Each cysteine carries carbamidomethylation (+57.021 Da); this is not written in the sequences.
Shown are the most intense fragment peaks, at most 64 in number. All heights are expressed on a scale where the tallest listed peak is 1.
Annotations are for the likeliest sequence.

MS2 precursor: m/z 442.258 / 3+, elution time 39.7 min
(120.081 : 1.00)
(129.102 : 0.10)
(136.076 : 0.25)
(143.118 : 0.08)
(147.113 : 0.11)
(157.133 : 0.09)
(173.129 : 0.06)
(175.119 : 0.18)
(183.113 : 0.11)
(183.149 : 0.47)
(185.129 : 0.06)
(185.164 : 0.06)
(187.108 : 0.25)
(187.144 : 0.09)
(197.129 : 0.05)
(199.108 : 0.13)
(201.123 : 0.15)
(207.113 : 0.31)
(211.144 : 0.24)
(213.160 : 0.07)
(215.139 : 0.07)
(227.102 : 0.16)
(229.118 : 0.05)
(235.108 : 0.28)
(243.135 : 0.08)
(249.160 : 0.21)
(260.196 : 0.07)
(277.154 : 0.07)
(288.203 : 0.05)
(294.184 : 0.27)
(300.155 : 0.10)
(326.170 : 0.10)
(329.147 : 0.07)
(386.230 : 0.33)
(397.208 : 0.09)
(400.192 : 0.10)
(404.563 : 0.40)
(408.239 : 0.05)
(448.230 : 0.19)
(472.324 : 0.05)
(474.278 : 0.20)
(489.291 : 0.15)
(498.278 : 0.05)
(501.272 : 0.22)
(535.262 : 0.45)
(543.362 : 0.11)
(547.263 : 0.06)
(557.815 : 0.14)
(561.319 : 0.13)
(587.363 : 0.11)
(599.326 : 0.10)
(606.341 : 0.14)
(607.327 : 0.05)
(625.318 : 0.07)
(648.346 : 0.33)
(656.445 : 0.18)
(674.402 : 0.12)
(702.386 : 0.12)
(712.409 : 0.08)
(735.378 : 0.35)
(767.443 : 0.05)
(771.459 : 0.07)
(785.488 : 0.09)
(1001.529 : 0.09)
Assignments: 175.119 is y1, 474.278 is y4, 587.363 is y5, 294.184 is y5++, 702.386 is y6, 408.239 is y7++, 1001.529 is y9, 501.272 is y9++, 557.815 is y10++, 606.341 is y11++, 404.563 is y11+++, 211.144 is b2, 183.149 is a2, 300.155 is int IDA, 326.170 is int PID, 397.208 is int PIDA, 625.318 is int PIDALD
Putative peptide: LPIDALDLGNKR
Probability: 99%
Modified residues: none
Molecular formula: C58H101N17O18
Backbone bonds with an ion: 8 of 11
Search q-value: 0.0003
Organism: Psylliodes chrysocephalus
Order not fixed by the main ion series: D4-A5, G9-K11
Likely co-fragmented peptide: FSISWSR (2+, m/z 441.73): 235.108 is b2, 448.230 is y3, 535.262 is y4, 648.346 is y5, 735.378 is y6

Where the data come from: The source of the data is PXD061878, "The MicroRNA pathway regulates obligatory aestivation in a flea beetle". The sample analysed here came from Psylliodes chrysocephalus. Recorded for this sample: material: whole body, adult females (pool of 4). Proteins were subjected to digestion with trypsin. For these measurements the instrument was Q Exactive and fragmentation was done by HCD.